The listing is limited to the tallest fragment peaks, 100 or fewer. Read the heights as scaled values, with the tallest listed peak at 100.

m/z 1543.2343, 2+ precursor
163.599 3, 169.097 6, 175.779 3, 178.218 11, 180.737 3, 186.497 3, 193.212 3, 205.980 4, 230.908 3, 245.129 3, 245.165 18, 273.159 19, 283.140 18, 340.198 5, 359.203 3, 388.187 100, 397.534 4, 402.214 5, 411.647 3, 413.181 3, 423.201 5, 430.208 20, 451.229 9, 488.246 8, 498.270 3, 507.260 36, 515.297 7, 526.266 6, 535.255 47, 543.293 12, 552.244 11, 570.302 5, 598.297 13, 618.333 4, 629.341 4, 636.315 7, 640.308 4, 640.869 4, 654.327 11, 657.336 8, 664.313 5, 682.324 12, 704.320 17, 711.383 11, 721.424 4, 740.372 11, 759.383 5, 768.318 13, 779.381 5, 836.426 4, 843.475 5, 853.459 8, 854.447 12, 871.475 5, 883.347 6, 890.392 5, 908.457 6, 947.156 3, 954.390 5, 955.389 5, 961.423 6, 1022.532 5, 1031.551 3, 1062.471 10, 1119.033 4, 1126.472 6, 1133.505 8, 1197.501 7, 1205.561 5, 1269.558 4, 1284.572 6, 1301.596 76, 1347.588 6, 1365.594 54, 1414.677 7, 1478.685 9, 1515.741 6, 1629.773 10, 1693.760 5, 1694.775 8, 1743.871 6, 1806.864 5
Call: [+26.0157]-VFDFFPAPGQFINTLPAATAADTDETM[+15.9949]R
Reliability: high, 90%
Also possible: -
Modified residues: an acetaldehyde adduct on the N-terminus and oxidation on M27
Theoretical neutral mass: 3084.4539 Da
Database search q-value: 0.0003
From protein: PKD domain containing protein (Fjoh_1873, A5FIR6)
Protein positions: 261-288
Precursor neutral mass: 3084.454 Da
Annotation:
  388.187 b3
  1301.596 y13-CH4SO
  1365.594 y13
  535.255 b4
  507.260 a4
  430.208 internal PGQF
  273.159 b2
  245.165 a2
  283.140 internal PGQ
  704.320 y6-CH4SO
  768.318 y6
  598.297 internal PAPGQF
  682.324 b5
  543.293 internal PGQFI
  552.244 y4
  654.327 a5
  1629.773 y16-CH4SO
  1062.471 y10-CH4SO
  451.229 internal PAPGQ
  1478.685 y14
  1694.775 y16 isotope
  657.336 internal PGQFIN
  1133.505 y11-CH4SO
  488.246 y4-CH4SO
  1414.677 y14-CH4SO
  1197.501 y11
  1126.472 y10
  883.347 y7
  1347.588 y13-H2O
  169.097 internal PA
  961.423 y9-CH4SO
  779.381 b6
  423.201 y3
  1693.760 y16
  1806.864 y17
  955.389 y8 isotope
  954.390 y8
  664.313 b5-H2O
  359.203 y3-CH4SO
  245.129 internal FP

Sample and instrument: Organism(s): Flavobacterium johnsoniae UW101. Experimental condition: strain: UW101; extract: SDS-PAGE gel bands, trypsin digest. enzyme=trypsin. Analysis was carried out on Orbitrap Fusion Lumos.